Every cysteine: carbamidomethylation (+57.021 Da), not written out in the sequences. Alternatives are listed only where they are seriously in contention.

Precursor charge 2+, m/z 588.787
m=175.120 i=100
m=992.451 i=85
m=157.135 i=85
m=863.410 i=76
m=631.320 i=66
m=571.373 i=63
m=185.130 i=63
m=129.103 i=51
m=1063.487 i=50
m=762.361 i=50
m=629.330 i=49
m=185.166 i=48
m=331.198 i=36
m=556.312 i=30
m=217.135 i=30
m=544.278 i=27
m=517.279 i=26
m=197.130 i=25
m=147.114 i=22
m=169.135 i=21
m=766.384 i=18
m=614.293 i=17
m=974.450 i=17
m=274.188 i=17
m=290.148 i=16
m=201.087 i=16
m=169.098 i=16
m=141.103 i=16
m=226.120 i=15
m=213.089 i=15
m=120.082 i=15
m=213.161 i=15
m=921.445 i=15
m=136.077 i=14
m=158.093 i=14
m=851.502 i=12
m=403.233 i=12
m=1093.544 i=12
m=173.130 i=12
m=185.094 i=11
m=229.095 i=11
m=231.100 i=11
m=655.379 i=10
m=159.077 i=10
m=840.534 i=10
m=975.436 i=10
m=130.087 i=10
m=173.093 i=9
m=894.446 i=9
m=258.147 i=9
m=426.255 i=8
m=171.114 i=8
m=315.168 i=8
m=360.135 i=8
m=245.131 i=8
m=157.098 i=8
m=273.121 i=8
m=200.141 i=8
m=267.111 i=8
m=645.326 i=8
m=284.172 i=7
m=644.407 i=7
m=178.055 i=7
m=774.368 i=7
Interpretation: LAETMNNIDR
Probability correct: 0.99
Other possibilities: none close
Matched intensity: 51%
Protein: Formin-binding protein 1-like (FNBP1L, Q5T0N5)
Position in protein: 451-460
Protein's organism: Homo sapiens
Order taken from the database: none
Ion assignments:
mz,ion
157.135,a2
158.093,y1-NH3
173.093,internal AE-CO
175.120,y1
185.130,b2
201.087,internal AE
213.089,internal ET-H2O
229.095,internal NN
231.100,internal ET
273.121,y2-NH3
290.148,y2
360.135,internal MNN
403.233,y3
517.279,y4
614.293,y5-NH3
631.320,y5
762.361,y6
863.410,y7
974.450,y8-H2O
975.436,y8-NH3
992.451,y8
1063.487,y9

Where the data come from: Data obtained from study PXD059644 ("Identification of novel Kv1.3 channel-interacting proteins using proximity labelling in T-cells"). The origin of the sample is Homo sapiens. Conditions of this sample: strain: Jurkat clone E6-1; material: cells; medium: RPMI-1640 with 10% FBS. The enzyme used for digestion was trypsin. What were the spectra measured on? Q Exactive. Multiply charged fragments may be listed at their singly charged m/z, since the data were charge-deconvoluted.